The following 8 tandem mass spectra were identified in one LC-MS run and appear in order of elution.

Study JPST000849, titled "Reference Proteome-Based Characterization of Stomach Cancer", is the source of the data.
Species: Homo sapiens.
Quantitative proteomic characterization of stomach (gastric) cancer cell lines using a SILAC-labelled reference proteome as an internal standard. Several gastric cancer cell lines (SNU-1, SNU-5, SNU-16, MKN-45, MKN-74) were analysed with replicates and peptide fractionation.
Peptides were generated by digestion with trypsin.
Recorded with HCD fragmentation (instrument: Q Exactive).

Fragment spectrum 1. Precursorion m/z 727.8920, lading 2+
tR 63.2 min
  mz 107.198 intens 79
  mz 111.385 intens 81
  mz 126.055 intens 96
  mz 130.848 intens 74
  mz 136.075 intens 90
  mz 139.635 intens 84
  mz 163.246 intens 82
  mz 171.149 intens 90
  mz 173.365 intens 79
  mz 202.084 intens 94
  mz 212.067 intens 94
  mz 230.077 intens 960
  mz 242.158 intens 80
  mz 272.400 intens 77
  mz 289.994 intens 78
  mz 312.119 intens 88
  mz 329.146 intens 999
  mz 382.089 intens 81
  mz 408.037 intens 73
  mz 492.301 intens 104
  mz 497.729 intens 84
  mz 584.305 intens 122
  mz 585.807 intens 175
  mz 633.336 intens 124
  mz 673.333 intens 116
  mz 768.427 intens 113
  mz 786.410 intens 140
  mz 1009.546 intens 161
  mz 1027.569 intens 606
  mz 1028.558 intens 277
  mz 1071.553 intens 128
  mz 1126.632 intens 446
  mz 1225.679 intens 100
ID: NDVVGTTYLHLSK[Label:13C(6)15N(2)]
P(correct): 0.85
Next best: other (0.15)
Protein's organism: Homo sapiens
Measured neutral mass: 1453.769 Da
Order taken from the database: N1-D2, G5-L9, H10-L11, S12-K13
Matched peaks: {"329.15": "b3", "230.08": "b2", "1027.57": "y9", "1126.63": "y10", "1009.55": "y9-H2O", "492.30": "y4", "1225.68": "y11", "202.08": "a2", "212.07": "b2-H2O", "136.08": "immonium Y", "312.12": "b3-NH3", "242.16": "y2"}

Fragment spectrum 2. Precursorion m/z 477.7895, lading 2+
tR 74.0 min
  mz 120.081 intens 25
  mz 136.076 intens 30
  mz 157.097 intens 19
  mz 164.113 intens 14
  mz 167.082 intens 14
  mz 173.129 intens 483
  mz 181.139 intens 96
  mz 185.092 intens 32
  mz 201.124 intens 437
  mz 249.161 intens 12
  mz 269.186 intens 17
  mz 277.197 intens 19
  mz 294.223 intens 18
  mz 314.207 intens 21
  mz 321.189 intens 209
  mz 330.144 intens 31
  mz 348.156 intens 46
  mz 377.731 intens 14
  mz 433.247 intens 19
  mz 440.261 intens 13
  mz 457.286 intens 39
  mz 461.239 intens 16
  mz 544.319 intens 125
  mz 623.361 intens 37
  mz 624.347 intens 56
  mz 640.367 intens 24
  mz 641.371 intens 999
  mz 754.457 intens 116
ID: SLIPSYIR[Label:13C(6)]
P(correct): 0.99
Measured neutral mass: 953.564 Da
Order taken from the database: S1-L2
Matched peaks: {"641.37": "y5", "173.13": "a2", "201.12": "b2", "321.19": "y5++", "544.32": "y4", "754.46": "y6", "181.14": "y1", "624.35": "y5-NH3", "348.16": "internal-PSY", "457.29": "y3", "623.36": "y5-H2O", "185.09": "internal-PS", "330.14": "internal-PSY-H2O", "136.08": "immonium Y", "314.21": "b3", "157.10": "internal-PS-CO", "277.20": "y2-NH3", "294.22": "y2", "461.24": "internal-IPSY", "377.73": "y6++", "167.08": "internal-PS-H2O", "164.11": "y1-NH3", "440.26": "y3-NH3"}

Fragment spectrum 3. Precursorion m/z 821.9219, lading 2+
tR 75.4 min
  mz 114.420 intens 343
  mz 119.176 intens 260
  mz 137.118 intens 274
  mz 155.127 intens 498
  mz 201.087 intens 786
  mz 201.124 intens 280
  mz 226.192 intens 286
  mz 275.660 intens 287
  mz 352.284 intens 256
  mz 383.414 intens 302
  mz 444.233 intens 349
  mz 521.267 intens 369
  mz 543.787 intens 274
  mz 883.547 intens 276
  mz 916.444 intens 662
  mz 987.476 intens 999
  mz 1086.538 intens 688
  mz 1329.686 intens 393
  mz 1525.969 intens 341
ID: EALGSVVAHSTFSAMK[Label:13C(6)15N(2)]
P(correct): 0.90
Protein's organism: Homo sapiens
Measured neutral mass: 1641.829 Da
Order taken from the database: E1-A2, G4-V6, H9-F12, S13-M15
Matched peaks: {"987.48": "y9", "201.09": "b2", "1086.54": "y10", "916.44": "y8", "155.13": "y1", "1329.69": "y13", "444.23": "y4", "137.12": "y1-H2O", "543.79": "y10++"}

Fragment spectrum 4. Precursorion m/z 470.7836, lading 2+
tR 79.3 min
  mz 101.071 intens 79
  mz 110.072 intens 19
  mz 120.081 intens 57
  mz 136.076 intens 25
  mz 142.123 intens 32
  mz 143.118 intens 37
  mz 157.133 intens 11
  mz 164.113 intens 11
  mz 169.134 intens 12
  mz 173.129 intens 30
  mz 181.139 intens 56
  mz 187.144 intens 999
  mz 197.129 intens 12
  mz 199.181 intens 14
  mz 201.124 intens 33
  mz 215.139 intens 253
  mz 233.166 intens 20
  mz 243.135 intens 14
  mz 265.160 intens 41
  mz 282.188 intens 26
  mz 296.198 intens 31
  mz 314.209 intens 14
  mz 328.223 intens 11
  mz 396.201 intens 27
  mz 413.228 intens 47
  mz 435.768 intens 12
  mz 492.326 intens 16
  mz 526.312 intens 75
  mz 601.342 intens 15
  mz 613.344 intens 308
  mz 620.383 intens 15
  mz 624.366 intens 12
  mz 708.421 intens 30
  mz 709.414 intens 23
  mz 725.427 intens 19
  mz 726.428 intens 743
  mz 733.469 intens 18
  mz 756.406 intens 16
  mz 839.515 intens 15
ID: TILSLMTR[Label:13C(6)]
P(correct): 0.99
Protein's organism: Homo sapiens
Measured neutral mass: 939.553 Da
Order taken from the database: none
Matched peaks: {"187.14": "a2", "726.43": "y6", "613.34": "y5", "215.14": "b2", "526.31": "y4", "181.14": "y1", "413.23": "y3", "265.16": "y2-NH3", "201.12": "internal-LS", "296.20": "internal-ILS-H2O", "173.13": "internal-LS-CO", "708.42": "y6-H2O", "396.20": "y3-NH3", "282.19": "y2", "839.52": "y7", "314.21": "internal-ILS", "197.13": "b2-H2O", "328.22": "b3", "164.11": "y1-NH3"}

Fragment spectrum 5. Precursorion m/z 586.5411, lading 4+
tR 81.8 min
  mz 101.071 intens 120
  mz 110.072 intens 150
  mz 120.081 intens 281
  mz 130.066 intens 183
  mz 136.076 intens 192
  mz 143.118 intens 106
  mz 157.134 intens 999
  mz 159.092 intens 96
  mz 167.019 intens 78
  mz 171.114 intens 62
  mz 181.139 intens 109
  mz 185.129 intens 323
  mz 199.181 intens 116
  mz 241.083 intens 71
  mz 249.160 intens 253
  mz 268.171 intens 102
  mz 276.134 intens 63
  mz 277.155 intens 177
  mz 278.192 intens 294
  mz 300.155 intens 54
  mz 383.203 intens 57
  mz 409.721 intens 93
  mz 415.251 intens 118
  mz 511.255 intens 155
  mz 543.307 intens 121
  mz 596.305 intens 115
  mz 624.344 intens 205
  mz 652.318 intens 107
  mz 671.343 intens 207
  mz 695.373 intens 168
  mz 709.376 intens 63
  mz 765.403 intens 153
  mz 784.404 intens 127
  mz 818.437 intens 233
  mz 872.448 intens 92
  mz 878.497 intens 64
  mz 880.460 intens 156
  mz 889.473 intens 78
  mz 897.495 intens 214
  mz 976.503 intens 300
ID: AIEEGVNHMWTVSAFQQHPR[Label:13C(6)]
P(correct): 0.90
Measured neutral mass: 2342.135 Da
Order taken from the database: A1-I2, E3-V12, F15-Q16
Matched peaks: {"157.13": "a2", "185.13": "b2", "976.50": "y8", "278.19": "y2", "120.08": "immonium F", "818.44": "y6", "110.07": "immonium H", "543.31": "y4", "101.07": "immonium Q", "415.25": "y3", "181.14": "y1", "159.09": "immonium W", "409.72": "y6++", "872.45": "y7-NH3", "889.47": "y7", "276.13": "internal-FQ"}

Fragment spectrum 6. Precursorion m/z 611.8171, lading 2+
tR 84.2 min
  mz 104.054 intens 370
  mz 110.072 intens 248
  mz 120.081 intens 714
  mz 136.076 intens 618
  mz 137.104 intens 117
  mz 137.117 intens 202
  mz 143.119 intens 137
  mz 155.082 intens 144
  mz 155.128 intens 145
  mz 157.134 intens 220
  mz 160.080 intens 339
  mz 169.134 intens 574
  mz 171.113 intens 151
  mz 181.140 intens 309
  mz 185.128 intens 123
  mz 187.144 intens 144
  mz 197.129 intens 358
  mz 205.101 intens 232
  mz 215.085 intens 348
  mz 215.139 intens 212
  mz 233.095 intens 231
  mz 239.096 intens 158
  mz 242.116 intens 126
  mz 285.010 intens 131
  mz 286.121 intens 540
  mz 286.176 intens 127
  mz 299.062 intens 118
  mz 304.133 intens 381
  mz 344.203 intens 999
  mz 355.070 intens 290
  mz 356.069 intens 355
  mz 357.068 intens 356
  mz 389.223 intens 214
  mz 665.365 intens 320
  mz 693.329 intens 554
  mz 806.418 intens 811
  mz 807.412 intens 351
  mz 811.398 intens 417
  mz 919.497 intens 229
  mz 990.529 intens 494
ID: MTAIIFSDYR[Label:13C(6)]
P(correct): 0.99
Protein's organism: Homo sapiens
Measured neutral mass: 1221.620 Da
Order taken from the database: M1-T2, F6-D8
Matched peaks: {"344.20": "y2", "806.42": "y6", "120.08": "immonium F", "136.08": "immonium Y", "693.33": "y5", "286.12": "b3-H2O", "990.53": "y8", "304.13": "b3", "104.05": "immonium M", "215.09": "b2-H2O", "181.14": "y1", "205.10": "a2", "233.10": "b2", "919.50": "y7", "157.13": "internal-AI-CO", "286.18": "internal-TAI", "185.13": "internal-AI"}

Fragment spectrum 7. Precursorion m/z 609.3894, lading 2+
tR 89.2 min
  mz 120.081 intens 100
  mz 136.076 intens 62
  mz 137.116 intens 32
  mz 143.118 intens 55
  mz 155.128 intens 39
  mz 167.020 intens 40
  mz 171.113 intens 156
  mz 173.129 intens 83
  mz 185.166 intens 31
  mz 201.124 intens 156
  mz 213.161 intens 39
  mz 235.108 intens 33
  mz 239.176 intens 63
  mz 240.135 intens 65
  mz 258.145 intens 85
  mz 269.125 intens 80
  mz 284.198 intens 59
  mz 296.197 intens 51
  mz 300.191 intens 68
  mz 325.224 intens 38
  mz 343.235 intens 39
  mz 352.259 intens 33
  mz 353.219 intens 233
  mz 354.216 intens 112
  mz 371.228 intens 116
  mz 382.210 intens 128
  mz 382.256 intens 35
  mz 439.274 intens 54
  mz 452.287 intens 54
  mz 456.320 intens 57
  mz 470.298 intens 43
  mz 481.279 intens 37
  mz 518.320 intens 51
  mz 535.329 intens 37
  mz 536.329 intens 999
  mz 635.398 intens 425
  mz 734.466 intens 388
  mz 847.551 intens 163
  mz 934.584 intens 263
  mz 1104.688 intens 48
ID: LGLSLVVPGGGIK[Label:13C(6)15N(2)]
P(correct): 0.99
Protein's organism: Homo sapiens
Measured neutral mass: 1216.764 Da
Order taken from the database: G10-I12
Matched peaks: {"536.33": "y6", "635.40": "y7", "734.47": "y8", "934.58": "y10", "353.22": "b4-H2O", "847.55": "y9", "171.11": "b2", "201.12": "internal-LS", "382.21": "internal-PGGGI", "371.23": "b4", "258.15": "internal-GLS", "173.13": "internal-LS-CO", "269.13": "internal-PGGG", "300.19": "internal-SLV", "240.14": "internal-GLS-H2O", "284.20": "b3", "143.12": "a2", "439.27": "y5", "296.20": "internal-VVP", "1104.69": "y12", "155.13": "y1", "343.24": "a4", "213.16": "internal-LV", "382.26": "y4", "137.12": "y1-H2O", "185.17": "internal-LV-CO"}

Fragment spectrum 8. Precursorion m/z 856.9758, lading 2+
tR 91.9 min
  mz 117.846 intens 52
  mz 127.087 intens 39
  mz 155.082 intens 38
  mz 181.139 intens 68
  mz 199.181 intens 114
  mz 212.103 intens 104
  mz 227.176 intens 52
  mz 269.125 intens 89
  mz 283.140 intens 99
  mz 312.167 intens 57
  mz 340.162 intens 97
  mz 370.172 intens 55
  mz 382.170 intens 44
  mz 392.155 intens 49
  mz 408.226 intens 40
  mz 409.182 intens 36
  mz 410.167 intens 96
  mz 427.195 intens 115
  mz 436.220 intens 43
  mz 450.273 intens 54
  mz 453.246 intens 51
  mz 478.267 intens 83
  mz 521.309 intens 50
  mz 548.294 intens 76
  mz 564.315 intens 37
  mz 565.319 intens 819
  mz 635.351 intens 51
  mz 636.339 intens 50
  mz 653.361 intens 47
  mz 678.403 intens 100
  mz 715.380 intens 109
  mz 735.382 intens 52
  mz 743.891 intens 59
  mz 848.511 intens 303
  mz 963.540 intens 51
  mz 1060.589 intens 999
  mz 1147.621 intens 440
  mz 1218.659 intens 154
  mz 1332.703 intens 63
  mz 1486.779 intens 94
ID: LLGPNASPDGLIPWTR[Label:13C(6)]
P(correct): 0.99
Protein's organism: Homo sapiens
Measured neutral mass: 1711.937 Da
Order taken from the database: G10-L11, P13-T15
Matched peaks: {"1060.59": "y9", "565.32": "y4", "1147.62": "y10", "848.51": "y7", "1218.66": "y11", "199.18": "a2", "715.38": "y13++", "212.10": "internal-PN", "678.40": "y5", "283.14": "internal-PNA", "340.16": "internal-GPNA", "1486.78": "y14", "269.13": "internal-GPN", "478.27": "b5-NH3", "548.29": "y4-NH3", "181.14": "y1", "1332.70": "y12", "743.89": "y14++", "370.17": "internal-PNAS", "735.38": "y14-NH3++", "227.18": "b2", "963.54": "y8", "635.35": "b7-H2O", "636.34": "b7-NH3", "653.36": "b7", "127.09": "internal-GP-CO", "155.08": "internal-GP"}